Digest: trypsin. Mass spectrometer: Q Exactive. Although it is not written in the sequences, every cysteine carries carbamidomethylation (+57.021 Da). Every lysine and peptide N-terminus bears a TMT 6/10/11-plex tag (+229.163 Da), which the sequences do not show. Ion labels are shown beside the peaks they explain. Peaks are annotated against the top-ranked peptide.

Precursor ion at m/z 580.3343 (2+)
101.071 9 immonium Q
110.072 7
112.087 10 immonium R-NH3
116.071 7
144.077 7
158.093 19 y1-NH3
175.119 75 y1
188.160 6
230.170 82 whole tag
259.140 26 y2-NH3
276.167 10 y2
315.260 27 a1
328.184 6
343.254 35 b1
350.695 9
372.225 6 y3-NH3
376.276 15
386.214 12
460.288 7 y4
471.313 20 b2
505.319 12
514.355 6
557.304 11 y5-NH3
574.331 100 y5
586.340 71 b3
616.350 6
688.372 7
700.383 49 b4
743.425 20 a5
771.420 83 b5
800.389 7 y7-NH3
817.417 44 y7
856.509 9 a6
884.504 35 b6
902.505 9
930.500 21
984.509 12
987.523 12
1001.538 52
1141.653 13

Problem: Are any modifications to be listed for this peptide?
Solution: The answer is no.

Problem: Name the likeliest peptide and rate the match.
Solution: IQDNALTR
How sure: very strong
Lower-ranked matches: nothing close

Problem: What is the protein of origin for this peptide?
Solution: 2-dehydropantoate 2-reductase (CH52_06005, A0A0J9X283), residues 136 to 143 (shared; other genes: 7).